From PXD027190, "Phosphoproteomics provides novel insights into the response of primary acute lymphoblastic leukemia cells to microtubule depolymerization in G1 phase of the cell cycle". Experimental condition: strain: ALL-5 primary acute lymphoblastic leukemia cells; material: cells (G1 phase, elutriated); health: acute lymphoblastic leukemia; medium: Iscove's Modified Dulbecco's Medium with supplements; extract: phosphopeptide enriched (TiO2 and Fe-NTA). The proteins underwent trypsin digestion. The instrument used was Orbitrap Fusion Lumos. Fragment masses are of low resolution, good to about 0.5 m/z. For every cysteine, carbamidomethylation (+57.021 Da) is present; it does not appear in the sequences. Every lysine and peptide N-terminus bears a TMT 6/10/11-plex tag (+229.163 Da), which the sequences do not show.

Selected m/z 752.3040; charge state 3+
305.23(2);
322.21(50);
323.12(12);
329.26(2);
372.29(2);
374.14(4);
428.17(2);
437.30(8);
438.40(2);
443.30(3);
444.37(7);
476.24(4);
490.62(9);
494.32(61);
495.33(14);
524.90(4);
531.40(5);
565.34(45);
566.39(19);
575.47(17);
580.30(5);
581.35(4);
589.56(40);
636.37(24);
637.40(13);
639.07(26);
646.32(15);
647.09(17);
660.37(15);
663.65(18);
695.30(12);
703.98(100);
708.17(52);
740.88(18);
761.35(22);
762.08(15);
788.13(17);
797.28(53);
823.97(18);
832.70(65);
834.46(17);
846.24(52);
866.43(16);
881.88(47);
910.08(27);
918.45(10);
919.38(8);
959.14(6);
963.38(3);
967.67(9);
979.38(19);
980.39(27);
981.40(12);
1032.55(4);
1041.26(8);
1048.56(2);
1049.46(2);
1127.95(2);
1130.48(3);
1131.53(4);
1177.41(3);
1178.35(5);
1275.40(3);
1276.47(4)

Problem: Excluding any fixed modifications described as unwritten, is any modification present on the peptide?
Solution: Yes, namely phosphorylation on S8.

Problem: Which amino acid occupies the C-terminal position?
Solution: It is arginine (R).

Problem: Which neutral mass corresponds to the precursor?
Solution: The neutral mass is 2253.890 Da, from (m/z − 1.00728) × 3.

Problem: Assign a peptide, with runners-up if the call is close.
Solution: VDSEGDFS[Phospho]ENDDAAGDFR (firm)

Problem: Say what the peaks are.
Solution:
ion	m/z
y2+	322.21
b1+	329.26
y3+	437.30
y3+ iso1	438.40
b2+	444.37
y4-H2O+	476.24
y9++ or b7++	490.62
y4+	494.32
y4+ iso1	495.33
b3+	531.40
y5+	565.34
y5+ iso1	566.39
b9-H3PO4++	589.56
y6+	636.37
y6+ iso1	637.40
y11++	639.07
b10-H3PO4++	646.32
b4+	660.37
b10++	695.30
b11-H3PO4++	703.98
b13-H3PO4++	797.28
b14-H3PO4++	832.70
b13++	846.24
y8+	866.43
b15++	910.08
b16-H3PO4++	918.45
b16++	967.67
b7+	979.38
y9+	980.39
y9+ iso1	981.40
b17++	1041.26
b8-H3PO4+	1048.56
y11+	1276.47

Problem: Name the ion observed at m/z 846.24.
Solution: Ion: b13++. m/z: 846.24. Corresponds to the first 13 residues (VDSEGDFSENDDA), charge 2+.

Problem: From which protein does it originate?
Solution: A-kinase anchor protein 8 (AKAP8, O43823), residues 321 to 338.

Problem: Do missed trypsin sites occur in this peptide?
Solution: None present.

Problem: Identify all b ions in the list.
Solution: b1, b2, b3, b4, b7, b10, b13, b15, b16 and b17.